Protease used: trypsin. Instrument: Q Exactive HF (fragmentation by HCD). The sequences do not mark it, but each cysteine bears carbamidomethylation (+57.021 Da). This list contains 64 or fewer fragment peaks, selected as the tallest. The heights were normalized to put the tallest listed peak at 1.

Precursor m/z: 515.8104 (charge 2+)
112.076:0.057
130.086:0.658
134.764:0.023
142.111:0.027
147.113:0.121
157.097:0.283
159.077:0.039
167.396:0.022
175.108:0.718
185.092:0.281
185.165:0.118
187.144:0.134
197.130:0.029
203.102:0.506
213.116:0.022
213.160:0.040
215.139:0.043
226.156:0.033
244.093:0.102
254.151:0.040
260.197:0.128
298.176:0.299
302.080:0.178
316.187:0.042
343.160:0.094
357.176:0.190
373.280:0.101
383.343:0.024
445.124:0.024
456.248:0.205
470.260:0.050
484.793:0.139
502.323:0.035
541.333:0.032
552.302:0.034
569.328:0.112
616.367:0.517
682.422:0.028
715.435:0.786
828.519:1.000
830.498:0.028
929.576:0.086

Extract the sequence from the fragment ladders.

The precursor ion (m/z 515.8104, charge 2+) has a neutral mass of 1029.606 Da.

y series, read from the C-terminus, beginning at water plus a proton (19.018):
y1 147.113: +128.095 = K
y2 260.197: +113.084 = L/I
y3 373.280: +113.083 = L/I
y4 502.323: +129.043 = E
y5 616.367: +114.044 = N
y6 715.435: +99.068 = V
y7 828.519: +113.084 = L/I
y8 929.576: +101.057 = T
Gap from the last y ion to MH+: 101.04 = T

In the b series, reading runs from the N-terminus and begins at a proton (1.007):
b2 203.102: +202.095 = maybe A + M, or T + T; order not shown
b3 316.187: +113.085 = L/I

The matched peptide reads TTLVNELLK and has a calculated mass of 1029.607 Da. The mass differences alone cannot distinguish L from I.

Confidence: very high
Ion assignments: 130.086 y1-NH3; 147.113 y1; 175.108 a2; 185.092 b2-H2O; 185.165 internal LV-CO; 187.144 internal TL-CO; 197.130 internal TL-H2O; 203.102 b2; 213.160 internal LV; 215.139 internal TL; 244.093 internal NE; 260.197 y2; 298.176 b3-H2O; 316.187 b3; 343.160 internal VNE; 357.176 internal NEL; 373.280 y3; 456.248 internal LVNE; 470.260 internal NELL; 502.323 y4; 616.367 y5; 715.435 y6; 828.519 y7; 929.576 y8